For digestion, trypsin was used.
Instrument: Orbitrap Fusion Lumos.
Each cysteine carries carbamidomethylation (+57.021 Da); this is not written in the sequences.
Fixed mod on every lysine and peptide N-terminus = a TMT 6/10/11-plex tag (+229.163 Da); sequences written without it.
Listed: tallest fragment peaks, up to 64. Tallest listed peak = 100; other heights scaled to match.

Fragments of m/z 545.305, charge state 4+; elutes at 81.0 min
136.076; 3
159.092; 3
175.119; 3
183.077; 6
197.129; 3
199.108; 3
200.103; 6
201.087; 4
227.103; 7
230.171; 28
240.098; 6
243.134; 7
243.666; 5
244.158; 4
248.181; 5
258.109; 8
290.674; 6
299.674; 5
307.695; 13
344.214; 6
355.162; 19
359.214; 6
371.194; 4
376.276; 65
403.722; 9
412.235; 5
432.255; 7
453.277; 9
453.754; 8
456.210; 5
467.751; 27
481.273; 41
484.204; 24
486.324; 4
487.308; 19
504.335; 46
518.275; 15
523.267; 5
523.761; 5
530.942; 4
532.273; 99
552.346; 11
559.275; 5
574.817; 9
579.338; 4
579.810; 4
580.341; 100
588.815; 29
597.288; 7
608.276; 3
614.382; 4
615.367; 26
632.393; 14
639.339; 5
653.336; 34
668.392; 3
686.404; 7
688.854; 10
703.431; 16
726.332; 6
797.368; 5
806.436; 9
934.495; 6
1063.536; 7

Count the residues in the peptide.
Number of residues: 15.

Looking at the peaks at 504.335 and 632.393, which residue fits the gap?
The match is glutamine (Q): gap 128.058, residue mass 128.059.

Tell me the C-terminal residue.
K = lysine.

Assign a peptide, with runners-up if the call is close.
  NHVPEQELEAVAQQK | 99%

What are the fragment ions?
int EA-H2O = 183.077 | int VP = 197.129 | int PE-CO = 199.108 | int AQ = 200.103 | int EA = 201.087 | int PE = 227.103 | tag ion = 230.171 | int EQ-H2O = 240.098 | int EL = 243.134 | y_2-NH3++ = 244.158 | int EQ = 258.109 | b_3++ = 290.674 | b_1+ = 344.214 | int PEQ = 355.162 | int QEL = 371.194 | y_1+ = 376.276 | b_5++ = 403.722 | a_2+ = 453.277 | b_6++ = 467.751 | b_2+ = 481.273 | int PEQE = 484.204 | y_2-H2O+ = 486.324 | y_2-NH3+ = 487.308 | y_2+ = 504.335 | b_7-H2O++ = 523.267 | b_7-NH3++ = 523.761 | b_7++ = 532.273 | a_3+ = 552.346 | b_8-H2O++ = 579.810 | b_3+ = 580.341 | b_8++ = 588.815 | int PEQEL = 597.288 | y_3-H2O+ = 614.382 | y_3-NH3+ = 615.367 | y_3+ = 632.393 | b_9++ = 653.336 | y_4-NH3+ = 686.404 | b_10++ = 688.854 | y_4+ = 703.431 | int PEQELE = 726.332 | b_5+ = 806.436 | b_6+ = 934.495 | b_7+ = 1063.536

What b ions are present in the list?
b1, b2, b3, b5, b6, b7, b8, b9 and b10.

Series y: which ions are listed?
y1, y2, y3 and y4.

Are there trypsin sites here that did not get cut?
Missed cleavages: none.